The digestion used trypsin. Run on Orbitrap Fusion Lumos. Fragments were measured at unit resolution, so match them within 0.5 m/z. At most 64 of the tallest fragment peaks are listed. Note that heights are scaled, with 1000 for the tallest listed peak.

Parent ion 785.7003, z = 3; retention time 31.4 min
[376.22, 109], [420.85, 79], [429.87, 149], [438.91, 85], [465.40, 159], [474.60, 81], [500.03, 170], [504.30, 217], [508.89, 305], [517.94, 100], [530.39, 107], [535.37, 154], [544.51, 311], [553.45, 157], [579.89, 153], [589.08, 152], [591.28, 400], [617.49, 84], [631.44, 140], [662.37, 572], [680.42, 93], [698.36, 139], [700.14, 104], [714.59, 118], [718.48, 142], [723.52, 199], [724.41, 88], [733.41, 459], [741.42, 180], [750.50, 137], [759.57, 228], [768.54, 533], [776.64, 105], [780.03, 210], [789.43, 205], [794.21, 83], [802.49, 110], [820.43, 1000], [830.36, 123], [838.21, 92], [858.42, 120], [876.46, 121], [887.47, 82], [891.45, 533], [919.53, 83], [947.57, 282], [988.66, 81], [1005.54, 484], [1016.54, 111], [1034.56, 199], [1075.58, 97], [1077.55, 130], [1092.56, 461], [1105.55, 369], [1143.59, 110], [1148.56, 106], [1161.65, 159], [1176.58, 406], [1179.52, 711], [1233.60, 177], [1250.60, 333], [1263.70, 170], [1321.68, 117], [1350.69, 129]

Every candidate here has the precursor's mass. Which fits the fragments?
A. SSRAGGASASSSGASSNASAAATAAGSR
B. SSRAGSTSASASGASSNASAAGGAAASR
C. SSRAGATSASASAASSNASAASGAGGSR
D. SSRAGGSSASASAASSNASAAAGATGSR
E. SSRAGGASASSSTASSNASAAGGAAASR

Option C, SSRAGATSASASAASSNASAASGAGGSR. b and y ions that find a matching peak: 3 for A, 2 for B, 29 for C, 5 for D and 4 for E.

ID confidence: confident
Annotation:
y4	376.22
y6	504.30
y7	591.28
y8	662.37
y9	733.41
y10	820.43
y11	891.45
y12	1005.54
y13	1092.56
y14	1179.52
y15	1250.60
y16	1321.68
b6	530.39
b7	631.44
b8	718.48
b9	789.43
b10	876.46
b10^2	438.91
b11	947.57
b12	1034.56
b12^2	517.94
b13	1105.55
b13^2	553.45
b14	1176.58
b14^2	589.08
b15	1263.70
b16	1350.69
b18^2	768.54
y15-17	1233.60
b10-18	858.42
b12-18	1016.54
b14-18^2	579.89
b18-18^2	759.57
a11	919.53
a13	1077.55
prec-18^3	780.03